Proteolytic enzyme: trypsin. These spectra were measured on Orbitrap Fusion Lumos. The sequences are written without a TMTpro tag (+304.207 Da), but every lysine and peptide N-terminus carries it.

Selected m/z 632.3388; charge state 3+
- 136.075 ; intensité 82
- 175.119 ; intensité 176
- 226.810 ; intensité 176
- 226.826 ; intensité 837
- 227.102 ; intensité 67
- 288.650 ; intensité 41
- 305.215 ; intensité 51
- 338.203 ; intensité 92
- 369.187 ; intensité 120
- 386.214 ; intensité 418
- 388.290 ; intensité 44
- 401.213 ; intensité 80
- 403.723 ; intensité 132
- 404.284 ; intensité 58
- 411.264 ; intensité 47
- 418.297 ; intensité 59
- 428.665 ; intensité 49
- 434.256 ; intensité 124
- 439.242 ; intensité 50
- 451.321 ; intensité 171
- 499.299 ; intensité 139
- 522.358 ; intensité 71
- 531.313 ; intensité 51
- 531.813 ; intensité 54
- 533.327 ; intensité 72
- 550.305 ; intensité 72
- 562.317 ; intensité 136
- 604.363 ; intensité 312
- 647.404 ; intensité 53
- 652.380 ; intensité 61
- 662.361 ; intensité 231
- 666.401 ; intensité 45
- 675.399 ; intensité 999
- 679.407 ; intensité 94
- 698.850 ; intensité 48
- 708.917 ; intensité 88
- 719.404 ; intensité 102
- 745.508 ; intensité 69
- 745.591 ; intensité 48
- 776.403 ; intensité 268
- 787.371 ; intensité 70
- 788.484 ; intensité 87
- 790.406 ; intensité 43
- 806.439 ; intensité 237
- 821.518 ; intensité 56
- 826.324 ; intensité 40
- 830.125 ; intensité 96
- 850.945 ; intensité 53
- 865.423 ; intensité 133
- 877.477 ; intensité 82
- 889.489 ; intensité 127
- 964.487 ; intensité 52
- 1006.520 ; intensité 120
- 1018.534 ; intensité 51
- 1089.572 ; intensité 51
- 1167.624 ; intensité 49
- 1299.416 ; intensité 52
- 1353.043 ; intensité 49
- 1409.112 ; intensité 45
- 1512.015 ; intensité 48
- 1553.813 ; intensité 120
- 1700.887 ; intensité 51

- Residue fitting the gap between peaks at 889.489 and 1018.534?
  The interval measures 129.045 and matches glutamate (E), residue mass 129.043.

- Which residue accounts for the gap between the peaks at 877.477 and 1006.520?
  The difference is 129.043, which corresponds to glutamate (E), residue mass 129.043.

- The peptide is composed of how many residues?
  It contains 14 residues.

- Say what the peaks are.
  y(1) +R at 175.12, y(3) +PN at 386.21, y(4) +I at 499.30, y(5) +Y at 662.36, y(6) +N at 776.40, y(7) +L at 889.49, y(8) +E at 1018.53, y(9) +A at 1089.57, b(1) +V at 404.28, b(2) +E at 533.33, b(3) +A at 604.36, b(4) +A at 675.40, b(5) +M at 806.44, b(6) +A at 877.48, b(7) +E at 1006.52, y(3)-NH3 at 369.19, a(4) at 647.40, immonium Y at 136.08, tag ion at 305.22

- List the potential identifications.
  {"VEAAMAELNYIPNR": "secure"}

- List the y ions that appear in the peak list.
  y1, y3, y4, y5, y6, y7, y8 and y9.